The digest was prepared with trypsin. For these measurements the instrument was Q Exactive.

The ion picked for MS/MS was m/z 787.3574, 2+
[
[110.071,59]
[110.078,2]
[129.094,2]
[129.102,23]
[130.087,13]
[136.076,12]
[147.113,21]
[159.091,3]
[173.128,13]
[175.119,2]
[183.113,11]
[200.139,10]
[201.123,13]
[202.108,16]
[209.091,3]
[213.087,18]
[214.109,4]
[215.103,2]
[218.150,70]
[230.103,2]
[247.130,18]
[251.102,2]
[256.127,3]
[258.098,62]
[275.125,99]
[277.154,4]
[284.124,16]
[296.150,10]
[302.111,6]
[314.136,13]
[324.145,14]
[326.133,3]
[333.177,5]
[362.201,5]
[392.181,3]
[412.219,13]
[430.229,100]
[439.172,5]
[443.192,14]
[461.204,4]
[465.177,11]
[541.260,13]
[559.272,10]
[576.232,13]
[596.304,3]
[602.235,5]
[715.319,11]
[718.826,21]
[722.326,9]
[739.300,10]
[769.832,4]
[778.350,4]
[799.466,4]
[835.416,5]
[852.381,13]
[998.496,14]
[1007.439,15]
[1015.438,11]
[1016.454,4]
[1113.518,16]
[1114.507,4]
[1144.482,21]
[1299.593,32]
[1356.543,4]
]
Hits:
  HHWDYLYEPDAK 0.99
Mods: none
Monoisotopic mass: 1572.6997 Da
Explained intensity: 80%
Cleavages seen: 11 of 11
Neutral mass: 1572.700 Da
Residues the ladder does not order: none
Annotated peaks:
- y4, 430.23
- b2, 275.13
- y2, 218.15
- imm. H, 110.07
- y10, 1299.59
- y1-H2O, 129.10
- y1, 147.11
- y11++, 718.83
- b8, 1144.48
- int PD, 213.09
- a2, 247.13
- int PDA, 284.12
- y9, 1113.52
- b3-H2O, 443.19
- int HW, 324.15
- y8, 998.50
- y2-NH3, 201.12
- y5-H2O, 541.26
- b6, 852.38
- b4, 576.23
- y1-NH3, 130.09
- y4-H2O, 412.22
- imm. Y, 136.08
- b7, 1015.44
- int WDY, 465.18
- y5, 559.27
- b5, 739.30
- y2-H2O, 200.14
- int HW-CO, 296.15
- y6, 722.33
- int WD, 302.11
- y3, 333.18
- int HWDY, 602.24
- y7, 835.42
- int HWD, 439.17
- b3, 461.20
- p-H2O++, 778.35
- b10, 1356.54
- int YL, 277.15
- int DYL, 392.18
- imm. W, 159.09